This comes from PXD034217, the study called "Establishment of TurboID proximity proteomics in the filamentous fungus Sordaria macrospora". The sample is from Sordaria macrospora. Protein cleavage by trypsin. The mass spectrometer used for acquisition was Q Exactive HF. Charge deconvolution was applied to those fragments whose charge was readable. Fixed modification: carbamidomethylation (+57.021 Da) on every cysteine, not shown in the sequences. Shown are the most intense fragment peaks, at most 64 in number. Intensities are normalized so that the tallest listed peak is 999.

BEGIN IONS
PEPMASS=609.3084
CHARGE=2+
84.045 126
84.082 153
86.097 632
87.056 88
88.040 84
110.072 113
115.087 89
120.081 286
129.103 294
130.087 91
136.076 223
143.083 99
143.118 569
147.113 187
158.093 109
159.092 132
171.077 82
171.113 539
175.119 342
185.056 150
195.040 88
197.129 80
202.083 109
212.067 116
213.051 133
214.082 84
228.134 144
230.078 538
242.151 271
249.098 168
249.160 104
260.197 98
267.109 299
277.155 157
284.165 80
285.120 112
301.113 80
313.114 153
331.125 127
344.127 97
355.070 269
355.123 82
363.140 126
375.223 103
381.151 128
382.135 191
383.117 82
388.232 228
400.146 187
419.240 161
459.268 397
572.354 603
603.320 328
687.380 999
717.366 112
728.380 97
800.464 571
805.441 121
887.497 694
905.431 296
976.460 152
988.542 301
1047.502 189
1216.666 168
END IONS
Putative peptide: DNTSLDLANVR
Conf.: confident
Molecular formula: C49H84N16O20 | Explained intensity: 46% | Backbone bonds with an ion: 8 of 10 | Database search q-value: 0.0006 | Taxon: Sordaria macrospora | Precursor neutral mass: 1216.602 Da | Stretches of unproven order: D1-N2, N9-V10
Peaks accounted for:
86.097,imm. L/I
87.056,imm. N
88.040,a1
158.093,y1-NH3
175.119,y1
202.083,a2
212.067,b2-H2O
213.051,b2-NH3
230.078,b2
313.114,b3-H2O
331.125,b3
388.232,y3
400.146,b4-H2O
459.268,y4
572.354,y5
687.380,y6
800.464,y7
887.497,y8
988.542,y9